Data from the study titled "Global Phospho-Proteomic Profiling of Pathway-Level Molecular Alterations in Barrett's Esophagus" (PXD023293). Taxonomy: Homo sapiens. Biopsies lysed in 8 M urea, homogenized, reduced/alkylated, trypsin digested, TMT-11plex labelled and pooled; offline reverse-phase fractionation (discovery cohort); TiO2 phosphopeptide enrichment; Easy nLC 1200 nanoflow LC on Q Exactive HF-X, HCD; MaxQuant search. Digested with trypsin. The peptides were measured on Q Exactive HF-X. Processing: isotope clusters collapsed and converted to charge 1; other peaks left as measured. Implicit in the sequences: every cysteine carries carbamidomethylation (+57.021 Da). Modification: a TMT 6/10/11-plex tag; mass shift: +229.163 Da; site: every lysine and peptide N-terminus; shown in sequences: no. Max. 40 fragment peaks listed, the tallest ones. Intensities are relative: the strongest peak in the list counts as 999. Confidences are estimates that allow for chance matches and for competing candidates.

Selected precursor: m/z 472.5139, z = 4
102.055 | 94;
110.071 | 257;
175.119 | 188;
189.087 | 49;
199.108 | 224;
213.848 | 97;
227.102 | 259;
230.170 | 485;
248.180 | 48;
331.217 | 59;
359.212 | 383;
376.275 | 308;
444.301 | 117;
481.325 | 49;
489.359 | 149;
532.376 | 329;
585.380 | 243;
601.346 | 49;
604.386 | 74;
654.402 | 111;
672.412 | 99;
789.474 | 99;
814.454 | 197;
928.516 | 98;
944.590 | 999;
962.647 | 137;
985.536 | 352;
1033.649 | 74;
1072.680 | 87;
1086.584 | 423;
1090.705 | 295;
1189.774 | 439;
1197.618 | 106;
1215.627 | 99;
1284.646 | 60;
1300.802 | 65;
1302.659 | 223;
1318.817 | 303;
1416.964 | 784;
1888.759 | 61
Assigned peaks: 175.119 y1 +R; 532.376 y2 +K; 928.516 y6; 985.536 y7 +G; 1086.584 y8 +T; 1215.627 y9 +E; 1302.659 y10 +S; 359.212 b1 +E; 585.380 b3 +LI; 672.412 b4 +S; 1197.618 y9-H2O; 1284.646 y10-H2O; 654.402 b4-H2O; 331.217 a1; 444.301 a2; 102.055 Imm-E; 110.071 Imm-H; 230.170 whole tag
Candidate sequences:
1) ELISETGGSHDKR - 99%
Formula: C74[13C]8H137N21[15N]2O27
Theoretical neutral mass: 1886.0263 Da
Precursor mass error: +0.1 ppm
Share of listed intensity explained: 43%
Bonds covered: 8 of 12
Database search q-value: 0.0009